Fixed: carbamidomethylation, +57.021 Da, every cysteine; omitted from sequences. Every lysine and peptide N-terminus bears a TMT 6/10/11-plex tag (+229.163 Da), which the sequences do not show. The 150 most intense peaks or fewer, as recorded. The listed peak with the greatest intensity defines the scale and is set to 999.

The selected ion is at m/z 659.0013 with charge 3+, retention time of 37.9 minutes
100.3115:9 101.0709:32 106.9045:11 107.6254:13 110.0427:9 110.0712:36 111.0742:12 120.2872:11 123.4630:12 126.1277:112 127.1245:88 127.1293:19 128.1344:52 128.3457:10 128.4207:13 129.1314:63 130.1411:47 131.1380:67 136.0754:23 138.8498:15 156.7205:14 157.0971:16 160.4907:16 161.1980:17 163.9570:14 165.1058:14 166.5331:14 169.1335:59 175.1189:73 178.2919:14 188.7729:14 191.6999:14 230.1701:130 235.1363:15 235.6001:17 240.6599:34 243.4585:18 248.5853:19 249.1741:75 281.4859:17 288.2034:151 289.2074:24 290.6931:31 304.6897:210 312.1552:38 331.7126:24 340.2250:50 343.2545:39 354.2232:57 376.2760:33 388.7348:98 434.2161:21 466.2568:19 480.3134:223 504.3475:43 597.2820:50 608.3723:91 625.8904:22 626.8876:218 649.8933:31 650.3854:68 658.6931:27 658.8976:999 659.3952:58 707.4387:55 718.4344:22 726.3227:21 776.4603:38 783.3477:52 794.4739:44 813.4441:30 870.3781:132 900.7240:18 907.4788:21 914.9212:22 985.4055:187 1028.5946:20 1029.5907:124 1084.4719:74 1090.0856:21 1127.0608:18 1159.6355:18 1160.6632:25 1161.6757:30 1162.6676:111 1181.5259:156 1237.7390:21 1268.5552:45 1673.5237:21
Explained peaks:
y1 175.1189
y3 434.2161
y4 597.2820
y5 726.3227
y6 783.3477
y7 870.3781
y8 985.4055
y9 1084.4719
y10 1181.5259
y11 1268.5552
b1 343.2545
b2 480.3134
b2(2+) 240.6599
b3 608.3723
b3(2+) 304.6897
b4 707.4387
b4(2+) 354.2232
b5 794.4739
b5-H2O 776.4603
b5-H2O(2+) 388.7348
int(PVD) 312.1552
immonium Q 101.0709
immonium H 110.0712
immonium Y 136.0754
cleaved tag 230.1701
tag reporter 126.1277
tag reporter 127.1245
tag reporter 127.1293
tag reporter 128.1344
tag reporter 129.1314
tag reporter 130.1411
tag reporter 131.1380
Assignment: LHQVSPVDSGEYVCR
Certainty: very high, 99%
Lower-ranked matches: -
Modified residues: only the fixed ones
Formula: C82[13C]4H136N23[15N]O27S
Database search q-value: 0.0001
Protein: Heparan sulfate proteoglycan 2 (HSPG2, A0ABI8AJX6)
Organism: Felis catus
Neutral mass: 1973.982 Da
Order not fixed by the main ion series: V13-C14

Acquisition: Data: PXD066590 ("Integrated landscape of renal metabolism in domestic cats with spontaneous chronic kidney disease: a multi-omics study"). The sample material stems from Felis catus. Recorded for this sample: material: kidney medulla. Digestion enzyme: trypsin. The instrument used was Orbitrap Fusion Lumos.